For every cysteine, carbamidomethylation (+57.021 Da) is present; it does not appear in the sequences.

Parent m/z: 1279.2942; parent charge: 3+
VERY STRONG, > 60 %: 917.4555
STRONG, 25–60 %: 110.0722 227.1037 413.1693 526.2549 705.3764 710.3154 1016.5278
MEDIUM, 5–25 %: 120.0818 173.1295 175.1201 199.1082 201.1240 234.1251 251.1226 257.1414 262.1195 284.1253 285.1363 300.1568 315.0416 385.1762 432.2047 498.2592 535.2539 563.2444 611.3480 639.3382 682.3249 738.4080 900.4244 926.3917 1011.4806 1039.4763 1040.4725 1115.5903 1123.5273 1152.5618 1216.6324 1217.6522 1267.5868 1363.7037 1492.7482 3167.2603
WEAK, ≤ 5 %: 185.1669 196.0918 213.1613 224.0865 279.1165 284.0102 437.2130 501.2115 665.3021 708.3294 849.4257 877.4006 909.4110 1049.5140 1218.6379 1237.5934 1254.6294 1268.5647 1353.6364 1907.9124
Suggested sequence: MFFHFSEILDGNQLHIADEVEFTVVPDMLSAQR
Assignment confidence: 0.90
Other candidates: none
PTMs: none | Formula: C173H259N43O52S2 | Calculated monoisotopic mass: 3834.8386 Da | Error: +5.8 ppm | Protein: Cold shock domain-containing protein E1 (CSDE1, O75534) | Organism: Homo sapiens
Peak annotations:
- 175.12: y(1)
- 705.38: y(6)
- 917.46: y(8)
- 1016.53: y(9)
- 1115.59: y(10)
- 1216.63: y(11)
- 1363.70: y(12)
- 1492.75: y(13)
- 279.12: b(2)
- 563.24: b(4)
- 710.32: b(5)
- 926.39: b(7)
- 1039.48: b(8)
- 1152.56: b(9)
- 1267.59: b(10)
- 900.42: y(8)-NH3
- 1049.51: b(18)-H2O++
- 251.12: a(2)
- 535.25: a(4)
- 682.32: a(5)
- 1011.48: a(8)
- 173.13: int(TV-CO)
- 201.12: int(TV)
- 257.14: int(FH-CO)
- 285.14: int(FH)
- 300.16: int(IAD)
- 432.20: int(FFH)
- 437.21: int(HIAD)
- 501.21: int(HFSE)
- 110.07: imm(H)
- 120.08: imm(F)

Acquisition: Organism of origin: Homo sapiens. The proteins had been digested by trypsin. Fragmented by HCD.